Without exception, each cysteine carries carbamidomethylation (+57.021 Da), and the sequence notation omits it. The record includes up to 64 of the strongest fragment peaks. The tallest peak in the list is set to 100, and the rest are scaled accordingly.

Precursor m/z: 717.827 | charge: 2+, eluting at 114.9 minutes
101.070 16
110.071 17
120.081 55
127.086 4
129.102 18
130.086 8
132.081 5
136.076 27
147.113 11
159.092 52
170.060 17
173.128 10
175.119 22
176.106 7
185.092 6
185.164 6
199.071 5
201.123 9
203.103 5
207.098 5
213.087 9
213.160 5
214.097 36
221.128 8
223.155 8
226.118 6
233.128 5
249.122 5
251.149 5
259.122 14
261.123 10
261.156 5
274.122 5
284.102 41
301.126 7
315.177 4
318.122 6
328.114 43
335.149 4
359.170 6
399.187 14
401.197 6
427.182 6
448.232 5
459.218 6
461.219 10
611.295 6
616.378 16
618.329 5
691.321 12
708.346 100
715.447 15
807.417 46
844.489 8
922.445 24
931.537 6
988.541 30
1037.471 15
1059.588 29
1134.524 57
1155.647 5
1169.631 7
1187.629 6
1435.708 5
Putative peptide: WNPDDVPYLCR 99%
Modified residues: only the fixed ones
Theoretical neutral mass: 1433.6398 Da
Matched intensity: 52%
Order not shown by the fragments: W1-N2
Identified fragments: 136.08 (immonium Y), 159.09 (immonium W), 175.12 (y1), 185.09 (int(PD-CO)), 213.09 (int(PD)), 233.13 (int(PY-CO)), 261.12 (int(PY)), 274.12 (int(LC)), 284.10 (b2-NH3), 301.13 (b2), 318.12 (y2-NH3), 328.11 (int(PDD)), 335.15 (y2), 427.18 (int(PDDV)), 448.23 (y3), 611.30 (y4), 691.32 (y5-NH3), 708.35 (y5), 807.42 (y6), 922.45 (y7), 1037.47 (y8), 1134.52 (y9)

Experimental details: Sample organism: Schistosoma mansoni. The sample: material: male head; time: adult, 45 days after mouse infection; sex: male. Proteolysis was carried out with trypsin.